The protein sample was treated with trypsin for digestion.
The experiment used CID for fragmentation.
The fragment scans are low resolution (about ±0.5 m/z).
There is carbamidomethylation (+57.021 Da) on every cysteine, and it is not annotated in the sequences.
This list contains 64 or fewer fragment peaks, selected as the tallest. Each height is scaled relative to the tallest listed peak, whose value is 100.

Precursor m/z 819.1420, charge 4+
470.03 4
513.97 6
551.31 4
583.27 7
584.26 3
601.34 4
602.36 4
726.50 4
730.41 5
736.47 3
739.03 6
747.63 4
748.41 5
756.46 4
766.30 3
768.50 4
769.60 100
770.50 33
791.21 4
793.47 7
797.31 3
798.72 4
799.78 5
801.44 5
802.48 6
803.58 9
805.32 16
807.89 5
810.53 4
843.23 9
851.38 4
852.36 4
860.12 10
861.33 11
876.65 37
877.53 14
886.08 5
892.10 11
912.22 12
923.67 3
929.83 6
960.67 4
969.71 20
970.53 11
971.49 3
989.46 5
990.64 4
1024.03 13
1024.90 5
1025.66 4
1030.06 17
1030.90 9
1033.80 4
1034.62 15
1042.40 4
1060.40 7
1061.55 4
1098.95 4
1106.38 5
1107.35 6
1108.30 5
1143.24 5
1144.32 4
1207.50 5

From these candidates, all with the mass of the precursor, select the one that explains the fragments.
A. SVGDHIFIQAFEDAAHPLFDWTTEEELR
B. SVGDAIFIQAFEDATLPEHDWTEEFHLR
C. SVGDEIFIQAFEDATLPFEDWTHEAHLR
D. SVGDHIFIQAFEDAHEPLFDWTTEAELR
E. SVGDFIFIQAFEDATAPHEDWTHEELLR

The peptide is SVGDEIFIQAFEDATLPFEDWTHEAHLR (C).

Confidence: 99%
Interpreted peaks: 601.34 (b6+), 748.41 (b7+), 769.60 (y12++), 803.58 (b15-H2O++), 805.32 (y20+++), 843.23 (y21+++ or b8-H2O+), 860.12 (b16-H2O++), 861.33 (b8+), 876.65 (y14++), 892.10 (y22+++), 912.22 (y15++), 969.71 (y16++), 989.46 (b9+), 1024.03 (y26-H2O+++), 1030.06 (y26+++), 1060.40 (b10+), 1061.55 (b10+ M+1), 1207.50 (b11+)